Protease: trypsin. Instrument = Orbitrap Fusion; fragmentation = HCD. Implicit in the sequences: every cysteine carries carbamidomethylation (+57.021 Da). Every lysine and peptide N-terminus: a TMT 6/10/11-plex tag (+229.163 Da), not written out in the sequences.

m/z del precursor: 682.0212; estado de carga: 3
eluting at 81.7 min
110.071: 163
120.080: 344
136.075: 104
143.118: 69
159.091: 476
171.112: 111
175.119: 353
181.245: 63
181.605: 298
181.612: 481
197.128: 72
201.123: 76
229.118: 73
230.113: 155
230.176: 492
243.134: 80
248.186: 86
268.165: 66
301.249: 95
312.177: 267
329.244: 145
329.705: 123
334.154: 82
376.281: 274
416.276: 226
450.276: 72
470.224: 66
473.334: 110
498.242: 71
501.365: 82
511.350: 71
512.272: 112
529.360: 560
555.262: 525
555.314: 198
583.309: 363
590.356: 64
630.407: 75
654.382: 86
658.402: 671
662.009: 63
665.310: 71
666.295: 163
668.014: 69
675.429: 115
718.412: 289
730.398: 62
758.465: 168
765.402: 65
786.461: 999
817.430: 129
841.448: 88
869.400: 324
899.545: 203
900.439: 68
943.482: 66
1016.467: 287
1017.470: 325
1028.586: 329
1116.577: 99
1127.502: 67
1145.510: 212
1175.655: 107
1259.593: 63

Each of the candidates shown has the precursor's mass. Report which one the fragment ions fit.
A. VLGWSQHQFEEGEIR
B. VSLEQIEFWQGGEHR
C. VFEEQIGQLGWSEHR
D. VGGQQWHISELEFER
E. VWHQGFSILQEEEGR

It's B: VSLEQIEFWQGGEHR. Matched ions (b and y): 3 for A, 15 for B, 3 for C, 2 for D and 2 for E.

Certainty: 0.99
Assigned peaks: 110.071 imm(H); 120.080 imm(F); 159.091 imm(W); 175.119 y1; 201.123 int. SL; 243.134 int. LE; 301.249 a1; 312.177 y2; 329.244 b1; 334.154 int. FW; 416.276 b2; 498.242 y4; 501.365 a3; 511.350 b3-H2O; 529.360 b3; 555.262 y5; 630.407 a4; 658.402 b4; 665.310 y6-H2O; 666.295 y6-NH3; 758.465 a5; 786.461 b5; 869.400 y7; 899.545 b6; 1016.467 y8; 1017.470 y8 isotope; 1028.586 b7; 1127.502 y9-H2O; 1145.510 y9; 1175.655 b8